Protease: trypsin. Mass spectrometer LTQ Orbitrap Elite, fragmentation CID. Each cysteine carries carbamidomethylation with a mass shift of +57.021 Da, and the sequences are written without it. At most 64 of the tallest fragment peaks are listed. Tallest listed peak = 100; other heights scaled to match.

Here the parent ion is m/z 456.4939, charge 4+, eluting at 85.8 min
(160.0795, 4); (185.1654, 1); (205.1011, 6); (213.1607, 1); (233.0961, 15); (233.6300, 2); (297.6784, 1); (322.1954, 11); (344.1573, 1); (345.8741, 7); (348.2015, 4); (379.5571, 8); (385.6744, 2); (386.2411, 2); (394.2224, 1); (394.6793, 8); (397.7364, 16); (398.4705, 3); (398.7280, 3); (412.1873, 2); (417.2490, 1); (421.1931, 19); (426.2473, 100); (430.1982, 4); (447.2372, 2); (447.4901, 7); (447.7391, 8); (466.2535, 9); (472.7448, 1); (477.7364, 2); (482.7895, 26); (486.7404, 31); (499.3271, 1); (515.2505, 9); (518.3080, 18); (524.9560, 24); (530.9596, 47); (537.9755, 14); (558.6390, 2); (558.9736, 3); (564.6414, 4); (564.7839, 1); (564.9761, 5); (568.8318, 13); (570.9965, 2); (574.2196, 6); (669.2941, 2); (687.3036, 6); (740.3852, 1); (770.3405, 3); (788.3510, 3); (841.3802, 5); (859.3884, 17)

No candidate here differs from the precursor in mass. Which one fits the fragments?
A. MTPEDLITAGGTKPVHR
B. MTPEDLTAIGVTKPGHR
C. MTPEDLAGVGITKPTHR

B
Count of matched b and y ions: 10 for A, 20 for B and 8 for C.

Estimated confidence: 99%
Assigned peaks:
a2: 205.1011
b2: 233.0961
y4++: 233.6300
y5++: 297.6784
y9+++: 322.1954
y10+++: 345.8741
y6++: 348.2015
y11+++: 379.5571
int. GVTK: 386.2411
y7++: 397.7364
y15++++: 398.4705
y12+++: 417.2490
y8++: 426.2473
y4: 466.2535
y9++: 482.7895
y10++: 518.3080
y15+++: 530.9596
y16+++: 564.6414
y16+++ 13C: 564.9761
y11++: 568.8318
b5: 574.2196
b6-H2O: 669.2941
b6: 687.3036
b7-H2O: 770.3405
b7: 788.3510
b8-H2O: 841.3802
b8: 859.3884